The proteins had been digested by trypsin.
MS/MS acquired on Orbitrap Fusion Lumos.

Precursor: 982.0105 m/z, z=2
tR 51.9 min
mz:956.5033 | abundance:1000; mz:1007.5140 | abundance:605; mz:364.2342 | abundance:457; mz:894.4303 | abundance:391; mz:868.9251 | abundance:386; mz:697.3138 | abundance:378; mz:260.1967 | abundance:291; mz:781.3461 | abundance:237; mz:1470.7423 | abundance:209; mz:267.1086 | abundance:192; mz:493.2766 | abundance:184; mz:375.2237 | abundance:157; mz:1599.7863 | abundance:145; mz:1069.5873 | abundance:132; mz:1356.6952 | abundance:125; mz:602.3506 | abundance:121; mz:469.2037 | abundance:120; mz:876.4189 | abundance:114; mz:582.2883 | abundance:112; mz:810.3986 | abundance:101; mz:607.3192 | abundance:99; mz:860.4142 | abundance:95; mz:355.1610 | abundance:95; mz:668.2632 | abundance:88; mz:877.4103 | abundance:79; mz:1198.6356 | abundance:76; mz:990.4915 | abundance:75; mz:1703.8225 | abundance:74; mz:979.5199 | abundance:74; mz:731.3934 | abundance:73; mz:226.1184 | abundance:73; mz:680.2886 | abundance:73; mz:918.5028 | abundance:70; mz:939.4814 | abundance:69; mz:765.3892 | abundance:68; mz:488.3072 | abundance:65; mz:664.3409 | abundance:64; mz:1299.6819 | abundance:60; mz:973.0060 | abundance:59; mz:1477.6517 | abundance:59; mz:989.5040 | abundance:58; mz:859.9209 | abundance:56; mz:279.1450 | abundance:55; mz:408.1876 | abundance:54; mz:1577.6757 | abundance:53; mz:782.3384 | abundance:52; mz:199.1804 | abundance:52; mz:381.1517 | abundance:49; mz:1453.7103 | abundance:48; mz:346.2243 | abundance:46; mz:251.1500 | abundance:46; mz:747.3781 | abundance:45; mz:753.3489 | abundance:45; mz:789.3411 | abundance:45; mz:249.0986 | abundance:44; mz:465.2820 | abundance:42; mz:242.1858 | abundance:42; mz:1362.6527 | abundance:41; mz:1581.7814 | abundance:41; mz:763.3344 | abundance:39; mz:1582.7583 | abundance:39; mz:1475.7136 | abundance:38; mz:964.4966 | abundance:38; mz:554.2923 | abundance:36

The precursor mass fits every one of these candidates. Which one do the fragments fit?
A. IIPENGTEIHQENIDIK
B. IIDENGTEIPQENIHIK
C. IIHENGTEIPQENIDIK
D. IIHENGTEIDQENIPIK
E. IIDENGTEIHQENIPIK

Candidate C: IIHENGTEIPQENIDIK. Counting the matched b and y ions gives 8 for A, 3 for B, 22 for C, 17 for D and 3 for E.

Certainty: confident, 99%
Peak labels: a2 199.18, PQ internal 226.12, y2-H2O 242.19, HE-H2O internal 249.10, IH internal 251.15, y2 260.20, HE internal 267.11, b3-H2O 346.22, PQE internal 355.16, b3 364.23, y3 375.22, HEN internal 381.15, a4 465.28, PQEN internal 469.20, y4 488.31, b4 493.28, PQENI internal 582.29, y5 602.35, b5 607.32, b6 664.34, PQENID internal 697.31, y6 731.39, b7-H2O 747.38, b7 765.39, y15-H2O++ 859.92, y15-NH3++ 860.41, y15++ 868.93, b8-H2O 876.42, b8-NH3 877.41, b8 894.43, y8-NH3 939.48, y8 956.50, precursor-H2O++ 973.01, a9 979.52, b9-H2O 989.50, b9-NH3 990.49, b9 1007.51, y9 1069.59, y10 1198.64, y11 1299.68, y12 1356.70, y13-NH3 1453.71, y13 1470.74, b13 1475.71, y14-H2O 1581.78, y14-NH3 1582.76, y14 1599.79, b15 1703.82